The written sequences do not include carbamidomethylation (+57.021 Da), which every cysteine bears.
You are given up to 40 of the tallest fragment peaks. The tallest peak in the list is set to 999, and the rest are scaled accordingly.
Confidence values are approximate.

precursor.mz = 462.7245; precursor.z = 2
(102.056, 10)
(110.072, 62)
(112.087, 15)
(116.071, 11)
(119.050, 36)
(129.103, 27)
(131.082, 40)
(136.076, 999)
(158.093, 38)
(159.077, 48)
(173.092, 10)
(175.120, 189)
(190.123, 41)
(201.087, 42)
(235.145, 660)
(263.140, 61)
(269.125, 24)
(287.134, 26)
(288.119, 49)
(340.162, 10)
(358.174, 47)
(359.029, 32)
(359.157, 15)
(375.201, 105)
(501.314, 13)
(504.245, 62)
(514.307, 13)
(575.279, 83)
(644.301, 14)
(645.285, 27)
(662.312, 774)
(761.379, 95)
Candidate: YVSAEAER (prob. 0.99)
Modified residues: none
Chemical formula: C39H61N11O15
Protein: Large ribosomal subunit protein uL15 (rpl-28, P08978)
Protein positions: 129-136
Measured neutral mass: 923.434 Da
Order taken from the database: A6-E7
Fragment annotation: 102.056 imm E | 112.087 imm R-NH3 | 131.082 int SA-CO | 136.076 imm Y | 158.093 y1-NH3 | 159.077 int SA | 173.092 int AE-CO | 175.120 y1 | 201.087 int AE | 235.145 a2 | 263.140 b2 | 287.134 y2-NH3 | 288.119 int SAE | 358.174 y3-NH3 | 359.157 int SAEA | 375.201 y3 | 504.245 y4 | 575.279 y5 | 644.301 y6-H2O | 645.285 y6-NH3 | 662.312 y6 | 761.379 y7

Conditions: Organism: Neurospora crassa. Conditions of this sample: strain: FGSC 2489; genotype: wild type; medium: Vogel's salts, pre-grown on 2% sucrose; treatment: cellobiose; dose: 0.5%; time: 2 minute. The digestion used trypsin. Instrument: Q Exactive.